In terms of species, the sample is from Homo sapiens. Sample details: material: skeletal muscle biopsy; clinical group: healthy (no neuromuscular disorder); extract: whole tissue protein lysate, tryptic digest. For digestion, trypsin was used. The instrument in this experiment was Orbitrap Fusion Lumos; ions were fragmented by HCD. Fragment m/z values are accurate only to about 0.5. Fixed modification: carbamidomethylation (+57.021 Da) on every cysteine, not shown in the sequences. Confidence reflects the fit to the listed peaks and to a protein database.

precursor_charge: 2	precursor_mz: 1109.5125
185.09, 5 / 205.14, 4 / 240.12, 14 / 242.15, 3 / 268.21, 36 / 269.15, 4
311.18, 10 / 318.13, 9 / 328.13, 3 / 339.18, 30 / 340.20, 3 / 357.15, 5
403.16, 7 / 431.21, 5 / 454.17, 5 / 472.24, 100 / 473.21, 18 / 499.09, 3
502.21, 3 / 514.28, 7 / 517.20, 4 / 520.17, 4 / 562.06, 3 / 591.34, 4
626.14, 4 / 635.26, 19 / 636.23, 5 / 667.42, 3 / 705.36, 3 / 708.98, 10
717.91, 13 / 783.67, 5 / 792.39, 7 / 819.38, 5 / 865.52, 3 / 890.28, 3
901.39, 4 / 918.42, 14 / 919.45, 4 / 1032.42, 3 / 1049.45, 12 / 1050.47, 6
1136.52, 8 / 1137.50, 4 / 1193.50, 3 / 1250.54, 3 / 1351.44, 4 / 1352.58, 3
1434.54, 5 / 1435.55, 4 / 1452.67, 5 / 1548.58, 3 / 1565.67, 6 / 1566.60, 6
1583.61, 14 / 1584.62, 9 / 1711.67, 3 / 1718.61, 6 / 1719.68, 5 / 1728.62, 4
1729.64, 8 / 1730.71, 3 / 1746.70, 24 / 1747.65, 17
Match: KDLYANNVMSGGTTMYPGIAD
Match probability: 99%
Elemental formula: C95H148N24O33S2; Precursor error: +1.0 ppm; Share of listed intensity explained: 67%; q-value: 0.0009; Species: Homo sapiens
Fragment assignments: [(205.14, "y2"), (318.13, "y3"), (339.18, "b3-H2O"), (454.17, "y5-H2O"), (472.24, "y5"), (473.21, "y5 M+1"), (502.21, "b4-H2O"), (520.17, "b4"), (591.34, "b5"), (635.26, "y6"), (636.23, "y6 M+1"), (705.36, "b6"), (717.91, "b14-H2O++"), (819.38, "b7"), (901.39, "b8-NH3"), (918.42, "b8"), (919.45, "b8 M+1"), (1032.42, "b9-NH3"), (1049.45, "b9"), (1050.47, "b9 M+1"), (1136.52, "b10"), (1137.50, "b10 M+1"), (1193.50, "b11"), (1250.54, "b12"), (1434.54, "b14-H2O"), (1452.67, "b14"), (1565.67, "b15-H2O"), (1583.61, "b15"), (1584.62, "b15 M+1"), (1729.64, "b16-NH3"), (1730.71, "b16-NH3 M+1"), (1746.70, "b16"), (1747.65, "b16 M+1")]